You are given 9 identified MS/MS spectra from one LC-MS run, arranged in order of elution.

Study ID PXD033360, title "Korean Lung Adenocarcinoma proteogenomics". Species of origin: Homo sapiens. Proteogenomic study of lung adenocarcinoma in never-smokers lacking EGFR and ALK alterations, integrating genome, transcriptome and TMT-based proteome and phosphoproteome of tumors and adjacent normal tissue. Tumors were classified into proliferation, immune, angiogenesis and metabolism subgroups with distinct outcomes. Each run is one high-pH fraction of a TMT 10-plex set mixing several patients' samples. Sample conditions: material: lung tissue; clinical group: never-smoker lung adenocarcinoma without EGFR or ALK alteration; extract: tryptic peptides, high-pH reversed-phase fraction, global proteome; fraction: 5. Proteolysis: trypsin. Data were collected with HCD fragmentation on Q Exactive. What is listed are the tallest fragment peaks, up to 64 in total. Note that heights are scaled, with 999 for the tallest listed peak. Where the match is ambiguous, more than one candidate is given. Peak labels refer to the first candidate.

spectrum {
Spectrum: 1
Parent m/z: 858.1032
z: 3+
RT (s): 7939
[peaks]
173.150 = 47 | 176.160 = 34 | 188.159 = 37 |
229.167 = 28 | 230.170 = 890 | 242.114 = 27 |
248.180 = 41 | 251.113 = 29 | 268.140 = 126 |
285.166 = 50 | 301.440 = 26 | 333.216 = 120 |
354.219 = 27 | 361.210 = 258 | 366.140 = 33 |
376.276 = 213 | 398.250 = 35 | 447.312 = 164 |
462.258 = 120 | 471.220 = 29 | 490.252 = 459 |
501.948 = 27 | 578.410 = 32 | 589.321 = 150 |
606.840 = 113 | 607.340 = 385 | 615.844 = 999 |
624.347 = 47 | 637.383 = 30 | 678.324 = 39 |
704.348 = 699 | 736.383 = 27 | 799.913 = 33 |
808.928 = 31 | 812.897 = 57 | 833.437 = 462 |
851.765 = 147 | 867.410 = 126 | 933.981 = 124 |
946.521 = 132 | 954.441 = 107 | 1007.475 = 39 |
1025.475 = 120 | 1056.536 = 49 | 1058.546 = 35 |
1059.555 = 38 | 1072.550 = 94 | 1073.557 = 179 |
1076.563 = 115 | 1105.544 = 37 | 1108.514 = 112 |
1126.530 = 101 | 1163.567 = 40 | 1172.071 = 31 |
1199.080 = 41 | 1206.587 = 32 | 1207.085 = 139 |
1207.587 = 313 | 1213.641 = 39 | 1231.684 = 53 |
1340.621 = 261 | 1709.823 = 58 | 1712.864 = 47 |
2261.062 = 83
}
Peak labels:
ion	m/z
y1+	376.276
y2+	447.312
y3+	607.340
y4+	736.383
y5+	833.437
y6+	946.521
y8++	615.844
y12++	808.928
y14++	933.981
y17++	1105.544
b1+	361.210
b2+	490.252
b3+	589.321
b4+	704.348
b5+	867.410
b6+	954.441
b7+	1025.475
b8+	1126.530
b10+	1340.621
b12++	812.897
y8-H2O++	606.840
b7-H2O+	1007.475
b8-H2O+	1108.514
b9-H2O+	1207.587
a1+	333.216
a2+	462.258
p-NH3+++	851.765
QR internal	285.166
QRL internal	398.250
intact tag	230.170
Best match: [TMT6plex]-MEVDYSATVDQRLPEC[Carbamidomethyl]AK[TMT6plex] isolated at M+2 (confidence 99%)
Molecular formula: C104[13C]8H182N26[15N]2O36S2
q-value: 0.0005
Source protein: 26S proteasome non-ATPase regulatory subunit 12 (PSMD12, O00232)

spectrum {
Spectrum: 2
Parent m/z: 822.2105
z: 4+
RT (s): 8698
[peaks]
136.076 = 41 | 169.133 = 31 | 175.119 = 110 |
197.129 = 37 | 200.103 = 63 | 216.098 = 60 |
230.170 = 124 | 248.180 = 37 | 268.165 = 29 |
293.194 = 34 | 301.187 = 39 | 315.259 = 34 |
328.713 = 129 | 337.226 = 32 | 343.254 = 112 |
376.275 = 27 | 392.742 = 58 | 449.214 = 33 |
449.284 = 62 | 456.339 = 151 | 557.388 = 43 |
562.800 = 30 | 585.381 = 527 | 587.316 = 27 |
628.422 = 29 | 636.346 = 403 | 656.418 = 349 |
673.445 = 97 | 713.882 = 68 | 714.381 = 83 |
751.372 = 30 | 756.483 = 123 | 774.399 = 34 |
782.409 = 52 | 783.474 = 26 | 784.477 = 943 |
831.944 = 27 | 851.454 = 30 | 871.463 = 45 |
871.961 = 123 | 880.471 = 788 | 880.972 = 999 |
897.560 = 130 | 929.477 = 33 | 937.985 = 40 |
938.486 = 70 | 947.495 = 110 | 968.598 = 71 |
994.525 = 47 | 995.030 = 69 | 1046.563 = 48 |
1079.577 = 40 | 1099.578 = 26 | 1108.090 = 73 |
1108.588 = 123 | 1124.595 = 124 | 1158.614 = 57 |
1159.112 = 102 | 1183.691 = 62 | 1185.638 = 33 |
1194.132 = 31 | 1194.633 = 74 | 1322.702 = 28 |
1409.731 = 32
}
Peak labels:
ion	m/z
y1+	175.119
y5+	636.346
y6+	751.372
y8+	947.495
y9+	1046.563
y12++	713.882
y13++	782.409
y14++	831.944
y15++	880.471
y15+++	587.316
y16++	937.985
y17++	994.525
y19++	1079.577
y20++	1108.090
y21++	1158.614
y22++	1194.132
b1+	343.254
b2+	456.339
b3+	585.381
b4+	656.418
b5+	784.477
b6+	897.560
b7+	968.598
b10+	1183.691
y3-NH3+	449.214
y8-H2O+	929.477
y10-NH3+	1185.638
y11-NH3+	1322.702
y12-NH3+	1409.731
y15-H2O++	871.463
y15-NH3++	871.961
y20-NH3++	1099.578
a1+	315.259
a3+	557.388
a4+	628.422
a5+	756.483
PV-CO internal	169.133
PV internal	197.129
AQ internal	200.103
TGG internal	216.098
PVHSHR internal	714.381
imm Y	136.076
intact tag	230.170
y15++ isotope	880.972
y16++ isotope	938.486
y17++ isotope	995.030
y20++ isotope	1108.588
y21++ isotope	1159.112
y22++ isotope	1194.633
Best match: [TMT6plex]-LLEAQIATGGIIDPVHSHRVPVDVAYQR isolated at M+2 (confidence 99%)
Molecular formula: C144[13C]4H240N41[15N]O42
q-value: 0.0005
Source protein: Plectin (PLEC, Q15149)

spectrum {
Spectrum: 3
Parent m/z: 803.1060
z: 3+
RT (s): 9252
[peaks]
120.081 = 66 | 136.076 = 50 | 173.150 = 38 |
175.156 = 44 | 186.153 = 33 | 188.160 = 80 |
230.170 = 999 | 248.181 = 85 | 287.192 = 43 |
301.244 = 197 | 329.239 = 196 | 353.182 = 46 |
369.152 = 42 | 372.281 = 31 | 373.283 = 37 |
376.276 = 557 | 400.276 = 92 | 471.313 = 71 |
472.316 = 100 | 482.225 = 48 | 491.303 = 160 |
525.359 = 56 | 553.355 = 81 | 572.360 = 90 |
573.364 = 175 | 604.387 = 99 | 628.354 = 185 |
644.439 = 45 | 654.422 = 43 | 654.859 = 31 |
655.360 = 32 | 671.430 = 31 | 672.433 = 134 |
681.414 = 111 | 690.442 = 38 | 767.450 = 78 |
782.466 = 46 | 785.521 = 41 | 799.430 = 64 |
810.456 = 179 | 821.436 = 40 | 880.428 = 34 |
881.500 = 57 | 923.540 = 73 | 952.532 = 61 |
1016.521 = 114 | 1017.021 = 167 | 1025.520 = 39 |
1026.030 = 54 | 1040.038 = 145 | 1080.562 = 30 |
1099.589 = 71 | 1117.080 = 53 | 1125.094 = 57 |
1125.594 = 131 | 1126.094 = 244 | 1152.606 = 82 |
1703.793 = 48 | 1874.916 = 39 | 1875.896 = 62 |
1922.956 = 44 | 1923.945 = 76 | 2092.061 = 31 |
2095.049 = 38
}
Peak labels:
ion	m/z
y1+	376.276
y2+	491.303
y3+	604.387
y4+	767.450
y5+	881.500
y6+	952.532
y7+	1099.589
y8++	628.354
y11++	799.430
y15++	1040.038
b1+	329.239
b3+	553.355
b4+	681.414
b5+	810.456
b6+	923.540
b8+	1152.606
b9++	654.859
b15++	1016.521
a1+	301.244
a3+	525.359
a5+	782.466
E[Dehydrated]LQ internal	353.182
E[Dehydrated]LQE internal	482.225
imm F	120.081
imm Y	136.076
intact tag	230.170
b9++ isotope	655.360
b15++ isotope	1017.021
Best match: [TMT6plex]-VE[Dehydrated]LQELNDRFANYIDK[TMT6plex] (confidence 90%)
Molecular formula: C103[13C]8H173N25[15N]2O32
Precursor mass error: +0.5 ppm
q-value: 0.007
Source protein: Vimentin (VIM, P08670)

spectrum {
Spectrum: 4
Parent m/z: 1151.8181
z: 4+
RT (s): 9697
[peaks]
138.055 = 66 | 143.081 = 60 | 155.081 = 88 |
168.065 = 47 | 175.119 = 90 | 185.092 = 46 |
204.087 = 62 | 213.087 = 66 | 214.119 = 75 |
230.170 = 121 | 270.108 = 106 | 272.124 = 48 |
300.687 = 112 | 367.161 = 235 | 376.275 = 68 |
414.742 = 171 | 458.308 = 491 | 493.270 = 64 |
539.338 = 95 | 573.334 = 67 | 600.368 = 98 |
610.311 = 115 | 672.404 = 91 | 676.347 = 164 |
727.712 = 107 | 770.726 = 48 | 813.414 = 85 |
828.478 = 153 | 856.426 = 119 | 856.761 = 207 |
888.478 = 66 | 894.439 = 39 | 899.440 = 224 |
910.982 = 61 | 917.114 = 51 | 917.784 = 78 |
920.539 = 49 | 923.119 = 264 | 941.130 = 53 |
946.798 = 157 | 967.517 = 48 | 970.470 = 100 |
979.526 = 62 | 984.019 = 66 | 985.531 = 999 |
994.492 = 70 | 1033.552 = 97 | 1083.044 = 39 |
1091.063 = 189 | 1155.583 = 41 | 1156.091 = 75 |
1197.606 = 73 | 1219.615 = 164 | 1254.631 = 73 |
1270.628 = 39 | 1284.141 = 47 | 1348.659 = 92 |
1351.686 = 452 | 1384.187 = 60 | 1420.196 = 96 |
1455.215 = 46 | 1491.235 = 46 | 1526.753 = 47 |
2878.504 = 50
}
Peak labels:
ion	m/z
y1+	175.119
y4+	458.308
y5+	573.334
y6+	672.404
y8+	888.478
y9+	985.531
y9++	493.270
y11+	1197.606
y12+	1254.631
y13+	1351.686
y13++	676.347
b3+	600.368
b3++	300.687
b5+	828.478
b5++	414.742
b8+	1219.615
b8++	610.311
b9+	1348.659
b12++	984.019
b13++	1033.552
b14++	1091.063
b14+++	727.712
b15++	1155.583
b15+++	770.726
b16+++	813.414
b17++	1284.141
b17+++	856.426
b18+++	899.440
b19++	1384.187
b19+++	923.119
b20+++	946.798
b21++	1455.215
b21+++	970.470
y9-H2O+	967.517
AA internal	143.081
PG internal	155.081
PS internal	185.092
PD internal	213.087
AAA internal	214.119
GPD internal	270.108
EAA internal	272.124
PGPD internal	367.161
intact tag	230.170
b17+++ isotope	856.761
b15++ isotope	1156.091
Best match: [TMT6plex]-RVDIDEFDENK[TMT6plex]FVDEQEEAAAAAAEPGPDPSEVDGLLR isolated at M+2 (confidence 98%)
Molecular formula: C193[13C]8H311N49[15N]2O72
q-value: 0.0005
Source protein: Actin-related protein 2/3 complex subunit 5-like protein (ARPC5L, Q9BPX5)

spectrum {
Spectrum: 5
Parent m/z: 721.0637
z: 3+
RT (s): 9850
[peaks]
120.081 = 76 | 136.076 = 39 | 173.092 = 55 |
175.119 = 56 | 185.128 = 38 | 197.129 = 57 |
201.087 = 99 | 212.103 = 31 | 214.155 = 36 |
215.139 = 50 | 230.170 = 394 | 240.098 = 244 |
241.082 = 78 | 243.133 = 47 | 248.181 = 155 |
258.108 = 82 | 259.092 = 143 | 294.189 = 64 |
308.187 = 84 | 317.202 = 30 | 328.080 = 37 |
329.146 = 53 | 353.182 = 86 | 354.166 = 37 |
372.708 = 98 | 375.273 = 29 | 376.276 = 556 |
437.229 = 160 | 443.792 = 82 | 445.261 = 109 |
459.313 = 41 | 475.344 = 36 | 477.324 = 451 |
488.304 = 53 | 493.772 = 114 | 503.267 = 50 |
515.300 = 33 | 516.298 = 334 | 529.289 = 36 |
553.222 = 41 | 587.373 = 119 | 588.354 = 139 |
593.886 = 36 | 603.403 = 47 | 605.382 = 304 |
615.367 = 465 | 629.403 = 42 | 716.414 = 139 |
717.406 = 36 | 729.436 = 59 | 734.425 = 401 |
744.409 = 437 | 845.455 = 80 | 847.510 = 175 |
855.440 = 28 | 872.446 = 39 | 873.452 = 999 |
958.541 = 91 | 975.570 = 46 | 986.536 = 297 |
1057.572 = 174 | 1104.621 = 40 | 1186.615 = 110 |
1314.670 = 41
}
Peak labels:
ion	m/z
y1+	376.276
y2+	477.324
y3+	605.382
y4+	734.425
y5+	847.510
y6+	975.570
b1+	317.202
b2+	445.261
b3+	516.298
b4+	615.367
b5+	744.409
b6+	873.452
b7+	986.536
b8+	1057.572
b9+	1186.615
b10+	1314.670
y2-H2O+	459.313
y3-H2O+	587.373
y3-NH3+	588.354
y3-H2O++	294.189
y4-H2O+	716.414
y6-NH3+	958.541
b6-H2O+	855.440
a3+	488.304
a6+	845.455
AE-CO internal	173.092
LA internal	185.128
AE internal	201.087
EL-CO internal	215.139
EQ-H2O internal	240.098
EE-H2O internal	241.082
EL internal	243.133
EQ internal	258.108
EE internal	259.092
AEQ internal	329.146
intact tag	230.170
Best match: [TMT6plex]-SQAVEELAEQLEQTK[TMT6plex] (confidence 99%)
Molecular formula: C87[13C]8H159N21[15N]2O33
Precursor mass error: +0.6 ppm
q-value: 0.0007
Source protein: Myosin-9 (MYH9, P35579)

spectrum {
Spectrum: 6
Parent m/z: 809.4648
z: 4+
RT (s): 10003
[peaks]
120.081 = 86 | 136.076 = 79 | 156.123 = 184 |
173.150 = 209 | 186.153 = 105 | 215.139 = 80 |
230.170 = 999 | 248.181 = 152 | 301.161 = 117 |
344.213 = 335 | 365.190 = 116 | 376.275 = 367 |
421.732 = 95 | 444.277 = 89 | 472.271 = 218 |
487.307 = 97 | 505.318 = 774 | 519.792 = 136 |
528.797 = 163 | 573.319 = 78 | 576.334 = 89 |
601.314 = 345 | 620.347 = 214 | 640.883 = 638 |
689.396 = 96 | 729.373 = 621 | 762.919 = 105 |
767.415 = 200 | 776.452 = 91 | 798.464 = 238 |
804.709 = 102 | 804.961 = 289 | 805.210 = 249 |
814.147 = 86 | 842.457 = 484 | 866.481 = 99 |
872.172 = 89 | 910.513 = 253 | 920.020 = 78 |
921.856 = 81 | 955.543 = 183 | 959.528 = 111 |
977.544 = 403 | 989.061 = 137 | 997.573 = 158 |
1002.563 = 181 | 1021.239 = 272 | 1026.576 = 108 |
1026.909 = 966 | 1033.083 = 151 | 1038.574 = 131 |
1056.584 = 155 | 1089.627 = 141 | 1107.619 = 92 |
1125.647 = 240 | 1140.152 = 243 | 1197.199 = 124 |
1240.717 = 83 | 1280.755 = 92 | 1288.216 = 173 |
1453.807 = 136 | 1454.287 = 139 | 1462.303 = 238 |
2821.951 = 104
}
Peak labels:
ion	m/z
y1+	376.275
y2+	505.318
y3+	620.347
y4+	767.415
y5+	866.481
y7+	1280.755
y7++	640.883
y9++	762.919
y13++	997.573
y14++	1033.083
y15++	1089.627
y16++	1140.152
b1+	344.213
b2+	472.271
b3+	601.314
b4+	729.373
b5+	842.457
b6+	955.543
b7+	1056.584
b9+	1240.717
b15++	977.544
b19+++	872.172
b20+++	910.513
y2-H2O+	487.307
y8-H2O++	689.396
y13-NH3++	989.061
b7-H2O+	1038.574
a2+	444.277
a3+	573.319
p-H2O++++	804.709
p-NH3++++	804.961
LT internal	215.139
imm F	120.081
intact tag	230.170
p-NH3++++ isotope	805.210
Best match: [TMT6plex]-NQEQLLTLASILREDGK[TMT6plex]VFDEK[TMT6plex] isolated at M+1 (confidence 99%)
Molecular formula: C135[13C]12H244N33[15N]3O44
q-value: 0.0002
Source protein: Heme-binding protein 2 (HEBP2, Q9Y5Z4)

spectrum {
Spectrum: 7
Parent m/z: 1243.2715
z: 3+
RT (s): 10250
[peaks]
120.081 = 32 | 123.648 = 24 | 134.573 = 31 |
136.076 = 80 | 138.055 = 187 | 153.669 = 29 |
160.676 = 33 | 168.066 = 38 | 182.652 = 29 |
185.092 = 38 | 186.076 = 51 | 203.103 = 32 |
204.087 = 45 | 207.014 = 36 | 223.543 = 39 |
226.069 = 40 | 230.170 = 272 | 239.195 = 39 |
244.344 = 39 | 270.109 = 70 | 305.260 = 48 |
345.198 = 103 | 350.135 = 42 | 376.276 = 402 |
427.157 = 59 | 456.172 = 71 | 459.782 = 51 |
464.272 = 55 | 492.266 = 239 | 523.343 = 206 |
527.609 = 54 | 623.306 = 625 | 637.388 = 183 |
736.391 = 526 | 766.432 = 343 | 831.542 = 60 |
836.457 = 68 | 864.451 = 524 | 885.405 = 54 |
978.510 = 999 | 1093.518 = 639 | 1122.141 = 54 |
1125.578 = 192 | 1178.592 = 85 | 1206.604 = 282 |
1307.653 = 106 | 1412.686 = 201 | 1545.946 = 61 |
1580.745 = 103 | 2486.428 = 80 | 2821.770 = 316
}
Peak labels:
ion	m/z
y1+	376.276
y2+	523.343
y3+	637.388
y4+	766.432
y7+	1125.578
y10+	1412.686
b1+	345.198
b2+	492.266
b3+	623.306
b4+	736.391
b5+	864.451
b8+	1093.518
b9+	1206.604
b10+	1307.653
b13+	1580.745
a2+	464.272
a5+	836.457
TT-H2O internal	185.092
TT internal	203.103
YGE internal	350.135
PDEN internal	456.172
imm F	120.081
imm Y	136.076
intact tag	230.170
Best match: [TMT6plex]-DFMIQGGDITTGDGTGGVSIYGETFPDENFK[TMT6plex] isolated at M+1 (confidence 99%)
Molecular formula: C159[13C]8H250N36[15N]2O56S
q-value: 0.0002
Source protein: Peptidyl-prolyl cis-trans isomerase C (PPIC, P45877)

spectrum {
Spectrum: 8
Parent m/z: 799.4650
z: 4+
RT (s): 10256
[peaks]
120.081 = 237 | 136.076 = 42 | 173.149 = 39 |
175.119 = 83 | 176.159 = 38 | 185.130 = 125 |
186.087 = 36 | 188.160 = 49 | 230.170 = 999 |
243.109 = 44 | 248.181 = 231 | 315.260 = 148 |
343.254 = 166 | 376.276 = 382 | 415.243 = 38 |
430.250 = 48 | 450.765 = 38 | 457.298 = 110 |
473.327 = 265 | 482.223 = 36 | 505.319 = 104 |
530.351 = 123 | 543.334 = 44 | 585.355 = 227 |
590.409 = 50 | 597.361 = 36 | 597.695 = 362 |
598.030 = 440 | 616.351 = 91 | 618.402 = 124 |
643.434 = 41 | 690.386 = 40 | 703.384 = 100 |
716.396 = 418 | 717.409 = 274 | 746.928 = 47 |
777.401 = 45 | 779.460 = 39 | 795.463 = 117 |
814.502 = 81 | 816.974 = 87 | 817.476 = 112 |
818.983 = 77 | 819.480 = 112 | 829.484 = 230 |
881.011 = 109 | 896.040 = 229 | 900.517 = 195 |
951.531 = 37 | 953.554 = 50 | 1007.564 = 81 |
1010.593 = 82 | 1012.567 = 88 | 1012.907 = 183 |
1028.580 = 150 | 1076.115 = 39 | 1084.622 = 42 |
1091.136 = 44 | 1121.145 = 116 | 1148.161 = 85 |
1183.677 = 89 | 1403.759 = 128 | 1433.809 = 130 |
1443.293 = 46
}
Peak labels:
ion	m/z
y1+	376.276
y2+	505.319
y3+	618.402
y10+	1433.809
y10++	717.409
y11++	896.040
y11+++	597.695
y12++	953.554
b1+	343.254
b2+	457.298
b4+	585.355
b5+	716.396
b6+	829.484
b7+	900.517
b8+	1028.580
b11+	1403.759
b12++	881.011
y5-NH3+	814.502
a1+	315.260
LA internal	185.130
NA internal	186.087
NAG internal	243.109
imm F	120.081
intact tag	230.170
y11+++ isotope	598.030
Best match: [TMT6plex]-INAGMLAQFIDK[TMT6plex]PVC[Carbamidomethyl]FVGRLEK[TMT6plex] isolated at M+1 (confidence 90%)
Molecular formula: C137[13C]12H244N33[15N]3O36S2
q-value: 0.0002
Source protein: Replication protein A 14 kDa subunit (RPA3, P35244)

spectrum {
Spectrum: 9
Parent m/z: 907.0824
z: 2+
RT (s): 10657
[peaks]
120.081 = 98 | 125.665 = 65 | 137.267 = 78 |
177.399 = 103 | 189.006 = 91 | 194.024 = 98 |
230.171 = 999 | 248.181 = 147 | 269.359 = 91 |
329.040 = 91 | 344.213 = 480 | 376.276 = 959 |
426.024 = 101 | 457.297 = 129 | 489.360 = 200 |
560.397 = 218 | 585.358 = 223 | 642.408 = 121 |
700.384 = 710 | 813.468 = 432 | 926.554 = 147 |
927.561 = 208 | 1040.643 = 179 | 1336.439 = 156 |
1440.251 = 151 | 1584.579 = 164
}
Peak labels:
ion	m/z
y1+	376.276
y2+	489.360
y3+	560.397
b1+	344.213
b2+	457.297
b3+	585.358
b4+	700.384
b5+	813.468
b6+	926.554
intact tag	230.171
Best match: [TMT6plex]-NLQN[Deamidated]LLILTAIK[TMT6plex] (confidence 99%)
Molecular formula: C78[13C]8H151N17[15N]2O22
Precursor mass error: +0.7 ppm
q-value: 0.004